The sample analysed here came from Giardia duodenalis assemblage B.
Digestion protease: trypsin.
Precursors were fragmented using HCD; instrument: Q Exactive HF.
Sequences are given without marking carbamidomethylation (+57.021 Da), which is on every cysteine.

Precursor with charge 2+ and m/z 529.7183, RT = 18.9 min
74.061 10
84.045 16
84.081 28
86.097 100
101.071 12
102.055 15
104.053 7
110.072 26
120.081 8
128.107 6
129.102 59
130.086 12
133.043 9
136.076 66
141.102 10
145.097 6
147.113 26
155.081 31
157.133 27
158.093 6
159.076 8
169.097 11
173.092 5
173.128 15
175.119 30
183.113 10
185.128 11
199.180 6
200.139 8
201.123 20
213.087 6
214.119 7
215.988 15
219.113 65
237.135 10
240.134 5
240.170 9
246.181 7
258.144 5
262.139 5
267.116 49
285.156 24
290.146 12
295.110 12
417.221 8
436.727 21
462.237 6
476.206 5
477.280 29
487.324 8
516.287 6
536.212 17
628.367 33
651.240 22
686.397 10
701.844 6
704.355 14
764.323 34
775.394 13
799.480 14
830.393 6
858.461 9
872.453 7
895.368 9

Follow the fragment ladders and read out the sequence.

Precursor m/z 529.7183, charge 2+, neutral mass 1057.422 Da.

y ladder as read from the C-terminus, with water plus a proton (19.018) as the base:
y1 147.113: +128.095 = K
y2 262.139: +115.026 = D
y4 536.212: +274.073 = a gap consistent with C(+57.02) + N
y5 651.240: +115.028 = D
y6 764.323: +113.083 = L/I
y7 895.368: +131.045 = M
MH+ minus the last y ion: 163.06 = Y

These singly charged ions give only part of the sequence: YMLD[274.073]DK. L = Leu or Ile.

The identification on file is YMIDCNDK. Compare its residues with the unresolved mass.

C[Carbamidomethyl]N weighs 274.074, for the gap of 274.073.
Peptide mass: 1057.421 Da (calculated).

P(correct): 0.99
Assigned peaks: immonium L/I at 86.097; immonium Y at 136.076; y1-H2O at 129.102; a2 at 267.116; y6 at 764.323; immonium K-NH3 at 84.081; y1 at 147.113; y5 at 651.240; y4 at 536.212; y1-NH3 at 130.086; b2 at 295.110; immonium C(cam) at 133.043; y7 at 895.368; immonium M at 104.053; y2 at 262.139